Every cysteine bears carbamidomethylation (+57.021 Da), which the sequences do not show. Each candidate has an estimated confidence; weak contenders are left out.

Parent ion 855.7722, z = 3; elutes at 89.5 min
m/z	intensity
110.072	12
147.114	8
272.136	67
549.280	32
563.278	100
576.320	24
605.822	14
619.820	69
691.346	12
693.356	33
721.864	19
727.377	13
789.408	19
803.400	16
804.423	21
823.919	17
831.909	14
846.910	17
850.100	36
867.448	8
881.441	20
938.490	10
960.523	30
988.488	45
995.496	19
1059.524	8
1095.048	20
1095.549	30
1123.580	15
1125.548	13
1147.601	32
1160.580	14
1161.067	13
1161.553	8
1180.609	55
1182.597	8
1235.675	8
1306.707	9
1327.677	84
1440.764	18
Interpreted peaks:
563.278 b10++
1327.677 y13
619.820 b11++
272.136 b2
1180.609 y12
988.488 b9
850.100 prec-NH3+++
693.356 b12++
1147.601 y22++
960.523 y10
1095.549 b21++ iso1
576.320 y6
1095.048 b21++
881.441 b16++
721.864 b13++
995.496 b18++
789.408 y15++
1440.764 y14
803.400 b14++
1123.580 y11
831.909 b15++
727.377 b7
1125.548 b10
110.072 imm H
691.346 y7
147.114 y1
1059.524 b20++
Sequences that fit:
  RN[Deamidated]GVGLEFNHLFGYGVLDAGAMVK: 0.95
Modifications: deamidation on N2
Molecular formula: C116H177N31O33S
Monoisotopic mass: 2564.2846 Da
Error: +4.0 ppm
Explained intensity: 82%
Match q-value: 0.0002
Protein match: Neuroendocrine convertase 2 (Pcsk2, P21661)
Position in protein: 430-453
Organism: Mus musculus
Precursor neutral mass: 2564.295 Da

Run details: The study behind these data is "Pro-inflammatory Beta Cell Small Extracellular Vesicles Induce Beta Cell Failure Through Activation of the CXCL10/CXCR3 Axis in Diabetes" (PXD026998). Origin (species): Mus musculus. Experimental condition: strain: MIN6; material: small extracellular vesicles from beta cells. Protein cleavage by trypsin. For these measurements the instrument was Orbitrap Fusion Lumos and fragmentation was done by HCD.